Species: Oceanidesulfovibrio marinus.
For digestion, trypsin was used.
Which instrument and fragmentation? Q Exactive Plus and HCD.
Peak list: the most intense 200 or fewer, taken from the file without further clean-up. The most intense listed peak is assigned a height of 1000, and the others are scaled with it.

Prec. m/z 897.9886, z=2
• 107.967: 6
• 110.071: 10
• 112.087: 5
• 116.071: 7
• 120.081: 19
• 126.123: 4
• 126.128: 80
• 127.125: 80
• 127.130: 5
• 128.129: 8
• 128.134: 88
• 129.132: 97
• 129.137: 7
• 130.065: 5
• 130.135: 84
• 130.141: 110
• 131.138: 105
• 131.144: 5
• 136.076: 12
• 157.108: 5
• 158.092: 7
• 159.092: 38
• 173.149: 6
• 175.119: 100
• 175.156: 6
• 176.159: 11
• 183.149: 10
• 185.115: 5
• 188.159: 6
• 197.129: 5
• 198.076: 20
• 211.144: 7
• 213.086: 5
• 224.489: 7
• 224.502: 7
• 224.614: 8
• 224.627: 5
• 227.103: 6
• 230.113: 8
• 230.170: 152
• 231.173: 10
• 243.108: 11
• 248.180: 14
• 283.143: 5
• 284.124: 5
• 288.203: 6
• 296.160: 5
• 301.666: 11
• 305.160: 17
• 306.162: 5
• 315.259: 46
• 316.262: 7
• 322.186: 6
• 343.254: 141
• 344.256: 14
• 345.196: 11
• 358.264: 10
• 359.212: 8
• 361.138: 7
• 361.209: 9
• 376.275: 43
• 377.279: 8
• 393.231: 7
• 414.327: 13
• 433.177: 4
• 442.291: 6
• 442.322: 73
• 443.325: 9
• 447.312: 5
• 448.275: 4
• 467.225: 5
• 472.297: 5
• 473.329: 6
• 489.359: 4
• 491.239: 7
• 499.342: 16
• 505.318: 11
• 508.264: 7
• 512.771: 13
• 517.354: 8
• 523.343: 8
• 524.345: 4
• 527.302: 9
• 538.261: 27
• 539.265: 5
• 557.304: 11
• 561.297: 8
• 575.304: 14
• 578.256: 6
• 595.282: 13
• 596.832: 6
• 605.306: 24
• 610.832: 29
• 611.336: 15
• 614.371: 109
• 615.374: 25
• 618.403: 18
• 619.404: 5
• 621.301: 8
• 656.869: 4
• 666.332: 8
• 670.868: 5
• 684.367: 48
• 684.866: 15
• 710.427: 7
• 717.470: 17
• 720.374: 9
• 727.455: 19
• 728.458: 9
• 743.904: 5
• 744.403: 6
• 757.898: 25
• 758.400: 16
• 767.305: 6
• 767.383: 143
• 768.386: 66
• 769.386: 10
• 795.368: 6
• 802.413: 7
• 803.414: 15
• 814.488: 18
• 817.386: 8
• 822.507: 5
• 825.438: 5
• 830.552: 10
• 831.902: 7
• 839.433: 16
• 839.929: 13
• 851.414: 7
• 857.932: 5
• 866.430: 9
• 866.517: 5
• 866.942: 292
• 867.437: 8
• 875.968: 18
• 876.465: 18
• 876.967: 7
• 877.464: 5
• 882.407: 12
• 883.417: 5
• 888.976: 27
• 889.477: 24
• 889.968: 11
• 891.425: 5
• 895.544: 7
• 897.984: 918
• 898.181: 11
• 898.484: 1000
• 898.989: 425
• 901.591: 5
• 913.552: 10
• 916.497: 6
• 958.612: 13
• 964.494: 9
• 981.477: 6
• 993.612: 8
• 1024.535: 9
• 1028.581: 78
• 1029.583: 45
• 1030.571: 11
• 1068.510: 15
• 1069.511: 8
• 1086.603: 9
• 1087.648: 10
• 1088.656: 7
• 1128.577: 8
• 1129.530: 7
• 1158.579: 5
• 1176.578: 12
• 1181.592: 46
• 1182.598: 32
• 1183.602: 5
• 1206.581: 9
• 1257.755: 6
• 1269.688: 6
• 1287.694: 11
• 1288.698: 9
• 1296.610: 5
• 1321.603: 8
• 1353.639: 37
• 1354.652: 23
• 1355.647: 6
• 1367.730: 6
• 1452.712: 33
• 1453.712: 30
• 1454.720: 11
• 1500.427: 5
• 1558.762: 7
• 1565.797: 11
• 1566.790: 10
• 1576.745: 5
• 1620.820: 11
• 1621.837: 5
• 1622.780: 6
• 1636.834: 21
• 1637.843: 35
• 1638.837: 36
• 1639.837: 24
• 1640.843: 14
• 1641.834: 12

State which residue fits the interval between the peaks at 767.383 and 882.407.
Subtraction gives 115.024, which matches the residue mass of aspartate (D) (115.027).

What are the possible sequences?
(+229.16)-LVGDLSVDTGTWFR
ID confidence: very strong

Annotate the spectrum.
ion	m/z
imm R-NH3	112.087
imm F	120.081
tag reporter	126.123
tag reporter	126.128
tag reporter	127.125
tag reporter	127.130
tag reporter	128.129
tag reporter	128.134
tag reporter	129.132
tag reporter	129.137
tag reporter	130.135
tag reporter	130.141
tag reporter	131.138
tag reporter	131.144
y(1)-H2O	157.108
y(1)-NH3	158.092
imm W	159.092
y(1)	175.119
intact tag	230.170
intact tag isotope	231.173
y(2)-NH3	305.160
y(2)-NH3 isotope	306.162
a(1)	315.259
a(1) isotope	316.262
y(2)	322.186
b(1)	343.254
b(1) isotope	344.256
a(2)	414.327
b(2)	442.322
b(2) isotope	443.325
y(8) 2+	491.239
b(3)	499.342
y(3)	508.264
b(4)	614.371
b(4) isotope	615.374
y(5)	666.332
b(5)	727.455
b(5) isotope	728.458
y(6)	767.383
y(6) isotope	768.386
y(6) 2nd isotope	769.386
b(6)	814.488
y(7)	882.407
y(7) isotope	883.417
precursor-H2O 2+	888.976
precursor-H2O 2+ isotope	889.477
b(7)-H2O	895.544
precursor 2+	897.984
precursor 2+ isotope	898.484
precursor 2+ 2nd isotope	898.989
b(7)	913.552
y(8)	981.477
b(8)	1028.581
b(8) isotope	1029.583
y(9)	1068.510
y(9) isotope	1069.511
y(10)	1181.592
y(10) isotope	1182.598
y(10) 2nd isotope	1183.602
b(11)-H2O	1269.688
b(11)	1287.694
b(11) isotope	1288.698
y(11)	1296.610
y(12)	1353.639
y(12) isotope	1354.652
y(12) 2nd isotope	1355.647
y(13)	1452.712
y(13) isotope	1453.712
y(13) 2nd isotope	1454.720
Probable second peptide in the scan: (+229.16)-MVDFEIPDAM(+15.99)LDR (2+, m/z 898.94): b(3) 575.304, y(5) 621.301, b(5) 851.414, b(6) 964.494, b(8) 1176.578